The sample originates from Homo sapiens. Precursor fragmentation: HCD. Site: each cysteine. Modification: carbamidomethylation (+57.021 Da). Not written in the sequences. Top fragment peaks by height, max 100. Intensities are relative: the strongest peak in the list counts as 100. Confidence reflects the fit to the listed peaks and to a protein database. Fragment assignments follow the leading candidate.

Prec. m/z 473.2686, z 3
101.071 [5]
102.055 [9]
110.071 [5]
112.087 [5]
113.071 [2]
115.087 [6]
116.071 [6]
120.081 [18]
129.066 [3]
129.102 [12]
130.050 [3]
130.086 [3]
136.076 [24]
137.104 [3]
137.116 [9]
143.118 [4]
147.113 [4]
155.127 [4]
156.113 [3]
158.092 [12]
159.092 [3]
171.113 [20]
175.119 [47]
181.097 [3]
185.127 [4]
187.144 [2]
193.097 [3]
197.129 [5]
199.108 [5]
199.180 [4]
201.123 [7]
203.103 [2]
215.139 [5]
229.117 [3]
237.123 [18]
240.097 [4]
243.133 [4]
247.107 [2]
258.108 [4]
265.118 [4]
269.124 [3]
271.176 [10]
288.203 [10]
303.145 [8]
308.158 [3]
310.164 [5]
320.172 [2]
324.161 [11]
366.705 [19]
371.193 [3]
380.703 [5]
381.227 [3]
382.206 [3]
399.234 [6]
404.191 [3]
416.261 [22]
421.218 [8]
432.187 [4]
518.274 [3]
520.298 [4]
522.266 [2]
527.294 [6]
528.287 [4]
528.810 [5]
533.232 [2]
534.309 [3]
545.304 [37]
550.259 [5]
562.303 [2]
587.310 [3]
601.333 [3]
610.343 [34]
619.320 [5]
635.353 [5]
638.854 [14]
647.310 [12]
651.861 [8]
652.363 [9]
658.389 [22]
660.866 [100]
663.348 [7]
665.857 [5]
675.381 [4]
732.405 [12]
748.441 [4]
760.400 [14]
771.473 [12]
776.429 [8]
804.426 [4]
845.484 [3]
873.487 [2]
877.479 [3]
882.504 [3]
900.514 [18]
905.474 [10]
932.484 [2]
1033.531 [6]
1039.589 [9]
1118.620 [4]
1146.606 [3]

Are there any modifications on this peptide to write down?
Modifications to report: none.

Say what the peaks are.
660.87 is y10(2+) | 175.12 is y1 | 545.30 is y4 | 610.34 is y9(2+) | 136.08 is imm. Y | 658.39 is y5 | 416.26 is y3 | 171.11 is a2 | 900.51 is y7 | 237.12 is int(TY-28) | 760.40 is b6 | 158.09 is y1-17 | 771.47 is y6 | 732.41 is a6 | 647.31 is b5 | 324.16 is b5(2+) | 288.20 is y2 | 271.18 is y2-17 | 652.36 is y10-18(2+)+i | 1039.59 is y8-17 | 102.06 is imm. E | 651.86 is y10-18(2+) | 421.22 is int(TYR) | 527.29 is y4-18 | 399.23 is y3-17 | 380.70 is b6(2+) | 199.11 is b2 | 550.26 is int(TYRE) | 619.32 is a5 | 528.81 is y8(2+) | 101.07 is imm. Q | 112.09 is imm. R-17 | 215.14 is int(EL-28) | 240.10 is int(EQ-18) | 243.13 is int(EL) | 520.30 is y8-17(2+) | 258.11 is int(EQ) | 265.12 is int(TY) | 882.50 is y7-18 | 518.27 is b4 | 371.19 is int(IEQ) | 845.48 is a7 | 601.33 is y9-18(2+) | 181.10 is b2-18 | 320.17 is int(YR) | 247.11 is int(TY-18) | 873.49 is b7

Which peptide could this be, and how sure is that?
PTYRELIEQLR (very high)

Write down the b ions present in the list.
b2, b4, b5, b6 and b7.

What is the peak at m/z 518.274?
The ion b4 accounts for m/z 518.274: the first 4 residues (PTYR), charge 1+.

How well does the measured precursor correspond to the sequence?
A theoretical m/z of 473.2648 puts the error at +8.1 ppm.